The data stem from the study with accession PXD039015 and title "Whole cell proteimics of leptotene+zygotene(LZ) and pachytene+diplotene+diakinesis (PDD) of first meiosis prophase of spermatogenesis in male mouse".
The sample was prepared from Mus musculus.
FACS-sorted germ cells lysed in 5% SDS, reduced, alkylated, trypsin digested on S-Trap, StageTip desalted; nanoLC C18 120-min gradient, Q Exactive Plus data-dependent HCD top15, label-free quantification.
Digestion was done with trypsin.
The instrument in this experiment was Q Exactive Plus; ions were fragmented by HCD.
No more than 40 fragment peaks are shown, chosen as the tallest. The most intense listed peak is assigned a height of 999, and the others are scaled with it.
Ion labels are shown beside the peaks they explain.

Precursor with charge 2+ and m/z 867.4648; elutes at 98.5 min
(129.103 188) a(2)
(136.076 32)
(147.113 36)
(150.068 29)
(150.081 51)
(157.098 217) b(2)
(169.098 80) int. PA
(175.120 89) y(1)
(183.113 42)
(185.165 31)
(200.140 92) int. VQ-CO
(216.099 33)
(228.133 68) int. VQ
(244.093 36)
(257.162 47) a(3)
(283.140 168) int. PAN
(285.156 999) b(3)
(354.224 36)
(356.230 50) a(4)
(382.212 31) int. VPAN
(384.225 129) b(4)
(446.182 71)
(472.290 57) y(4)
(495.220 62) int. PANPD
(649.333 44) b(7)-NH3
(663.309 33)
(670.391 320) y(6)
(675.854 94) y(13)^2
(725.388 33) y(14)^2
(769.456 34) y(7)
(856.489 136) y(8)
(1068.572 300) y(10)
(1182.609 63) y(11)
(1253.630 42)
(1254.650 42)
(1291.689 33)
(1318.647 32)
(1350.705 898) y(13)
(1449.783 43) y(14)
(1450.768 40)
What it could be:
1. GVQVPANPDSVPTPSLR, 99%
Mods: none; Molecular formula: C75H124N22O25; Calculated mass: 1732.9108 Da; Precursor mass error: +2.4 ppm; Intensity explained: 87%; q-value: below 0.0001; Organism: Mus musculus; Measured neutral mass: 1732.915 Da; Residues the ladder does not order: G1-V2, P5-A6, P8-D9, P12-T13, P14-L16